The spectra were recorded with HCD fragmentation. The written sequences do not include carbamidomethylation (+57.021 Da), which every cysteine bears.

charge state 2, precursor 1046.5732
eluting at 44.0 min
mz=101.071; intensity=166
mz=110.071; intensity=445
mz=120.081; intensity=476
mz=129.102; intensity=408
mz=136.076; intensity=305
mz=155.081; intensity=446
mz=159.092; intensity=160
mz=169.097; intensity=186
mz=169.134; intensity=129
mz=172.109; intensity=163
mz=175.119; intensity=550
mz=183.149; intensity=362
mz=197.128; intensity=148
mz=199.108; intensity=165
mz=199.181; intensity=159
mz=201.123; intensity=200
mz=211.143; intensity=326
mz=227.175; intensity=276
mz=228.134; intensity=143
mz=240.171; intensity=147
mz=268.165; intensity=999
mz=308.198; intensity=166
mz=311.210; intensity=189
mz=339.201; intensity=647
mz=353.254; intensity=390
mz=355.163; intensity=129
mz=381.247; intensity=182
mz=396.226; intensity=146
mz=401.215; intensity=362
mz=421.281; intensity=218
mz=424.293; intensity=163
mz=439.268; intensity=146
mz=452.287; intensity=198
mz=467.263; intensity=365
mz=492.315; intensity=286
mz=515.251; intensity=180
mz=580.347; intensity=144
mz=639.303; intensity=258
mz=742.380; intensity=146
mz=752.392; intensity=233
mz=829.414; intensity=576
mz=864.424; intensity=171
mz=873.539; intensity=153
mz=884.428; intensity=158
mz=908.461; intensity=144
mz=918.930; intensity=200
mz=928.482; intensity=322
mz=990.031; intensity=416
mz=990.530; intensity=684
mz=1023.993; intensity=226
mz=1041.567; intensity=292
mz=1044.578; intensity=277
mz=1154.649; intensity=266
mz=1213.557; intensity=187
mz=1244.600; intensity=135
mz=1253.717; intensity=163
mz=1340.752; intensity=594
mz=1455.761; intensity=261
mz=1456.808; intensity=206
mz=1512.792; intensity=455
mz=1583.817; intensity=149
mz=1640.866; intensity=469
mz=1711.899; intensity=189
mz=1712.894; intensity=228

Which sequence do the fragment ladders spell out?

The 2+ precursor at m/z 1046.5732 corresponds to a neutral mass of 2091.132 Da.

y series, C-terminal residue first, counted from water plus a proton (19.018):
y1 175.119: +156.101 = R
y3 401.215: +226.096 = possibly E + P
y4 515.251: +114.036 = N
y6 742.380: +227.129 = possibly A + R, or L/I + N, or Q + V
y7 829.414: +87.034 = S
y8 928.482: +99.068 = V
y9 1041.567: +113.085 = L/I
y10 1154.649: +113.082 = L/I
y11 1253.717: +99.068 = V
y12 1340.752: +87.035 = S
y13 1455.761: +115.009 = maybe D
y14 1512.792: +57.031 = G
y15 1583.817: +71.025 = A
The whole peptide (MH+) lies 508.32 above the last y ion, matching an unread stretch

Start at 1.007 (a proton) and follow the b series from the N-terminus:
b2 211.143: +210.136 = possibly L/I + P
b3 268.165: +57.022 = G
b4 381.247: +113.082 = L/I
b5 452.287: +71.040 = A
b? 580.347: +128.060 = possibly Q, or A + G
b? 752.392: +172.045 = possibly D + G

From b 452.287, y 1583.817 and the neutral mass: 57.04 = G

Partial sequence: <gap 210.136>GLAGAG<gap 115.009>SVLLVS<gap 227.129>N<gap 226.096>R. L is written for L/I.

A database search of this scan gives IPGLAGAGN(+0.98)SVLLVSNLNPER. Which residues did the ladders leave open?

Gap 210.136 -> IP (210.137)
Gap 115.009 -> N(+0.98) (115.027)
Gap 227.129 -> NL (227.127)
Gap 226.096 -> PE (226.095)
Total: 2091.132 Da calculated, 2091.132 Da from the precursor.

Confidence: very strong, 99%
Fragment ions: internal PG = 155.081; y1 = 175.119; a2 = 183.149; internal LL-CO = 199.181; b2 = 211.143; internal LL = 227.175; internal NL = 228.134; a3 = 240.171; b3 = 268.165; internal PGLA = 339.201; a4 = 353.254; b4 = 381.247; internal PGLAG = 396.226; y3 = 401.215; a5 = 424.293; b5 = 452.287; internal PGLAGA = 467.263; y4 = 515.251; b7 = 580.347; y6 = 742.380; b9 = 752.392; y7 = 829.414; y8 = 928.482; y20^2+ = 990.031; y20^2+ iso1 = 990.530; y9 = 1041.567; y10 = 1154.649; y11 = 1253.717; y12 = 1340.752; y13 = 1455.761; y14 = 1512.792; y15 = 1583.817; y16 = 1640.866; y17 = 1711.899; y17 iso1 = 1712.894